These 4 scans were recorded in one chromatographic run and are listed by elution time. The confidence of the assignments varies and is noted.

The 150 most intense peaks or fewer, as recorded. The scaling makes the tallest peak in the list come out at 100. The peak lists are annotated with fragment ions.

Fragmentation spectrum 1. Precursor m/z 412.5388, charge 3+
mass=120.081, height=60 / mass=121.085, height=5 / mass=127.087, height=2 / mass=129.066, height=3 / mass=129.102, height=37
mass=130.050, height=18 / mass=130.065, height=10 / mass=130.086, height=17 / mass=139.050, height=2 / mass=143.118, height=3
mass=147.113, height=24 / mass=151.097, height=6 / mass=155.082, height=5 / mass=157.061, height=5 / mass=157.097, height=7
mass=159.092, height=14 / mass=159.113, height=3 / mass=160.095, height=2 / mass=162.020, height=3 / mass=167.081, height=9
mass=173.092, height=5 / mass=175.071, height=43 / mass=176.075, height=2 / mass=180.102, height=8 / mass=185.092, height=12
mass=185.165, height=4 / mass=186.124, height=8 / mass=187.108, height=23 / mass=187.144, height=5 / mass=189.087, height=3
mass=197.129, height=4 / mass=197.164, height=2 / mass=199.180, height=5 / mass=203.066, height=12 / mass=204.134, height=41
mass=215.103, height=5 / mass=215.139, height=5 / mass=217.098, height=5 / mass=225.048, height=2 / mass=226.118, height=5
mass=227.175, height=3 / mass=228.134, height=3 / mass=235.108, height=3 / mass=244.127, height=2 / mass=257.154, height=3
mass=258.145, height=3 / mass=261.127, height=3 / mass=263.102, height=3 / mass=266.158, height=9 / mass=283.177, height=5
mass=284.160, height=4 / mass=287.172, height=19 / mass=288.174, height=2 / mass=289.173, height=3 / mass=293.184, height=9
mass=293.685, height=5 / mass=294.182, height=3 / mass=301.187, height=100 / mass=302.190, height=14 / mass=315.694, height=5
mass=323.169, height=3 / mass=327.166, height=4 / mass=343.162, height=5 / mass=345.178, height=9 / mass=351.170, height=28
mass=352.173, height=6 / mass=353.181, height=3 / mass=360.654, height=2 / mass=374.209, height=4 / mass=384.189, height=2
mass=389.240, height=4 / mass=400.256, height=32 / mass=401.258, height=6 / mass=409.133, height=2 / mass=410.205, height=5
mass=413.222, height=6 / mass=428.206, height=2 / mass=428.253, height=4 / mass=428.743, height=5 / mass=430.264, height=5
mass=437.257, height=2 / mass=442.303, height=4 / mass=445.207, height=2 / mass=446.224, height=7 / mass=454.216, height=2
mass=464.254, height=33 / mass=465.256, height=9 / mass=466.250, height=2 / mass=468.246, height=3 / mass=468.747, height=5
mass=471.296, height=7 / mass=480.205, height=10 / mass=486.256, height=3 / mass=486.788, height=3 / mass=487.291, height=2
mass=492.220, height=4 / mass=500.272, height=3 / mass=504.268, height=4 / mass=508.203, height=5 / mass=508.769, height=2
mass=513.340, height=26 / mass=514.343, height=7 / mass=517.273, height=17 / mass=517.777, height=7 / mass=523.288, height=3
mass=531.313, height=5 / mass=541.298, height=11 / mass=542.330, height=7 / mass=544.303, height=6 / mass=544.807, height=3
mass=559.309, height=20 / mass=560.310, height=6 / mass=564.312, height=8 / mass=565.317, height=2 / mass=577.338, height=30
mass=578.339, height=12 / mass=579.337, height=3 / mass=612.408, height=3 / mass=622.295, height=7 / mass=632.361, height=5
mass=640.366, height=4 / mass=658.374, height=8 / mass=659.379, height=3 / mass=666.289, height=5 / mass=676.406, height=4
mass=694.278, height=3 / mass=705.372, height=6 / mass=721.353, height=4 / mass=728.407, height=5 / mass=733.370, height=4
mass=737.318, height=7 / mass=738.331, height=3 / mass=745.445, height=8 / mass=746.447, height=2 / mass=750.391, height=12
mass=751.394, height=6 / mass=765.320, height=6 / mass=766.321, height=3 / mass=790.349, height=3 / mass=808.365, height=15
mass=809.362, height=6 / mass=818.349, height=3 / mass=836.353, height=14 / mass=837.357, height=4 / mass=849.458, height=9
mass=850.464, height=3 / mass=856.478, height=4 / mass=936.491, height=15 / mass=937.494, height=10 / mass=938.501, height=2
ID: not identified

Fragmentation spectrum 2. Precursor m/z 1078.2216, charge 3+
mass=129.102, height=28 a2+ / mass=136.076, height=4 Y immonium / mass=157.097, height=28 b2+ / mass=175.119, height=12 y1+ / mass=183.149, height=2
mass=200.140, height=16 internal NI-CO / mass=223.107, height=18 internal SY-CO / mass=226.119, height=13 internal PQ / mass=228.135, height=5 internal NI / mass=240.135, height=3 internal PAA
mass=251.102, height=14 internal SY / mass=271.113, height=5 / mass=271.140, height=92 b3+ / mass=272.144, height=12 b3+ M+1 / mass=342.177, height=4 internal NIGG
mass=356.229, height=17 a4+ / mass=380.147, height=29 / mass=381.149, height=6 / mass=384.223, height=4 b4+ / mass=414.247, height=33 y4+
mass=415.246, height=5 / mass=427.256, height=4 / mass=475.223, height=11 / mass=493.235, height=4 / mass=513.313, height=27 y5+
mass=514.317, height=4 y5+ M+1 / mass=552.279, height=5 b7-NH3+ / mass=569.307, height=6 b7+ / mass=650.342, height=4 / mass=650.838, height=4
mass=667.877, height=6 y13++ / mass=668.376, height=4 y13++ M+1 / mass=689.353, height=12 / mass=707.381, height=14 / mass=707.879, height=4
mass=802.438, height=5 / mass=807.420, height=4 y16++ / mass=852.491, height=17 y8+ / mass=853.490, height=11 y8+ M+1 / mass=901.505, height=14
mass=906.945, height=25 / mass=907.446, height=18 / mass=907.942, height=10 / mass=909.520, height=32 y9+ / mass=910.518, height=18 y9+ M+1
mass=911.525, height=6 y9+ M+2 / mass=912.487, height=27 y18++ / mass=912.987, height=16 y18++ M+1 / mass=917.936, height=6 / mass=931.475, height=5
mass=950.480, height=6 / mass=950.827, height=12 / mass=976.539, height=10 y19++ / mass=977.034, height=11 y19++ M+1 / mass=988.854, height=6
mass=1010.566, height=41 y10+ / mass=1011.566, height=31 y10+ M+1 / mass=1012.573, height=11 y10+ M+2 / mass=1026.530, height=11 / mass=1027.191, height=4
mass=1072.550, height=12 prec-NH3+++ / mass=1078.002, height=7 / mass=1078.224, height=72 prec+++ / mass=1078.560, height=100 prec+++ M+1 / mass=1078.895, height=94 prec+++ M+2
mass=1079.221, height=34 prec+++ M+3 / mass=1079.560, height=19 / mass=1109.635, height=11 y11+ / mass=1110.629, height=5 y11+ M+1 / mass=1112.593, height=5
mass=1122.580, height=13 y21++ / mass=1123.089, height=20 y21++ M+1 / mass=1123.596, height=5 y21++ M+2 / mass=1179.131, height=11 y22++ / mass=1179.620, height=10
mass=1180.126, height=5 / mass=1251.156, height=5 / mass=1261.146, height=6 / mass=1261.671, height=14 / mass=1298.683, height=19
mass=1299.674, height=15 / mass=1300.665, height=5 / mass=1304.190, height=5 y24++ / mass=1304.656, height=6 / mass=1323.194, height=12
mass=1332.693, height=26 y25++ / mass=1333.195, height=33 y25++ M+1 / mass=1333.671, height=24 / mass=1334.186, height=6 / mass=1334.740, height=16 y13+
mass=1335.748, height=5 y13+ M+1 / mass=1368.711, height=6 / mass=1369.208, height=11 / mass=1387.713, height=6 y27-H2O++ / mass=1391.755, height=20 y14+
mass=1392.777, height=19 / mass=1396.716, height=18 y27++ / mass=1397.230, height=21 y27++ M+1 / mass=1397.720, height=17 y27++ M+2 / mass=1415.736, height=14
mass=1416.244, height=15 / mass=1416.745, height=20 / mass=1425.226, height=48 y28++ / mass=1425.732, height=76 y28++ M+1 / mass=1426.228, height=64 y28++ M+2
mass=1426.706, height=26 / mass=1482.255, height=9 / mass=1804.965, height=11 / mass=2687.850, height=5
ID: GVNIGGAGSYIYEKPLAEGPQVTGPIEVPAAR + a sodium ion in place of a proton (+21.982 Da) (site open) (very likely)

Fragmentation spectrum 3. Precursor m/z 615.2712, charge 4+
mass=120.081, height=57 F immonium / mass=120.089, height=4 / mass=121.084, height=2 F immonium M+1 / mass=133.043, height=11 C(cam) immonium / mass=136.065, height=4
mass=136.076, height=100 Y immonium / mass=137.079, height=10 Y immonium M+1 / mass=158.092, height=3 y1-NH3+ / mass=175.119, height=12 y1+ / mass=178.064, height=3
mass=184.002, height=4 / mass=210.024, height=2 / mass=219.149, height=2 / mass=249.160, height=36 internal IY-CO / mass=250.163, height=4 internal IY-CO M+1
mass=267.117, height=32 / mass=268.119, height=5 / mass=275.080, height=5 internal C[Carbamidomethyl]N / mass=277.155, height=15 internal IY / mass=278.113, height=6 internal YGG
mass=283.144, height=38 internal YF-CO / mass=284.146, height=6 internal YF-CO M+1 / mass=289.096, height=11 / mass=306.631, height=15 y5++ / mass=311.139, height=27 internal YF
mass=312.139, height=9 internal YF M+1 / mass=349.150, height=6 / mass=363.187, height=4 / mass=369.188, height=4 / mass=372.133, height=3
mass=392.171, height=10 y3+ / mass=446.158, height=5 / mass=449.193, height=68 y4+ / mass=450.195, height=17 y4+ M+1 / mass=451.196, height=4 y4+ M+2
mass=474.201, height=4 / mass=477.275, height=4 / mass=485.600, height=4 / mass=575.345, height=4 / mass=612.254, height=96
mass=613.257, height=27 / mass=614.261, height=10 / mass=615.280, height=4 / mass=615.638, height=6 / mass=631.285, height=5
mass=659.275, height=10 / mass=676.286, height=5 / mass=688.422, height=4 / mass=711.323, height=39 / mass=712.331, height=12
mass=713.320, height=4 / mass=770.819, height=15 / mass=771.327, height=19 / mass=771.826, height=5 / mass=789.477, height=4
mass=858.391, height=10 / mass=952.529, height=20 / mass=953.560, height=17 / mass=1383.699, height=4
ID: WYFDVERNSC[Carbamidomethyl]NNFIYGGC[Carbamidomethyl]R isolated at M+1 (very likely)
Formula: C108H149N31O32S2 | Explained intensity: 52% | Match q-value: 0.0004 | Order not fixed by the main ion series: W1-I14, G17-C18

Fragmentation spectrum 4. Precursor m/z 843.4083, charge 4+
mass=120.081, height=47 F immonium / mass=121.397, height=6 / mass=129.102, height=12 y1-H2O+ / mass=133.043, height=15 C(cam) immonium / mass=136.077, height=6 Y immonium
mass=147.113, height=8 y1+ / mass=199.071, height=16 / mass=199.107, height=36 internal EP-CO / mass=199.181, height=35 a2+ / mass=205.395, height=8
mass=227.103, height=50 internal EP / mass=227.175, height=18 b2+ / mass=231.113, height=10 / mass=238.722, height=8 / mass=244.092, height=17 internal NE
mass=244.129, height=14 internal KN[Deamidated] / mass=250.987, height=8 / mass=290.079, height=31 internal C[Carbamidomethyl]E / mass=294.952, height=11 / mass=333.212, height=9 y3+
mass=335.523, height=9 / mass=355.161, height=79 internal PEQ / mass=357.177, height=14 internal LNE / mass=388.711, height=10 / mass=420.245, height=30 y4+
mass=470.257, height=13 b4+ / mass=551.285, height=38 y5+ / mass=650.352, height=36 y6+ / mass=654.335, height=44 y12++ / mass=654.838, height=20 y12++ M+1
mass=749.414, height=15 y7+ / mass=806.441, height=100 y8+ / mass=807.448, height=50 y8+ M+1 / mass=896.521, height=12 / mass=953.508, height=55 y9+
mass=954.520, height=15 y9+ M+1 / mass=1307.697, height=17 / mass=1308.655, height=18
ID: ILNELAELKN[Deamidated]EYDDLC[Carbamidomethyl]EPEQFGVVMSSVK (toss-up) or ILNELAELKNEYDDLC[Carbamidomethyl]EPEQFGVVMSSVK isolated at M+1 (long shot)
A deamidated peptide is hard to tell from a heavier isotope of the unmodified one.

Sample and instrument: Source organism: Homo sapiens. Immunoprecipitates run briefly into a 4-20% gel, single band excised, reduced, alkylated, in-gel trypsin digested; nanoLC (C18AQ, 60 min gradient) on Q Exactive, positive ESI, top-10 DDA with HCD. The proteins underwent trypsin digestion. Instrument used: Q Exactive. Fragmentation used: HCD.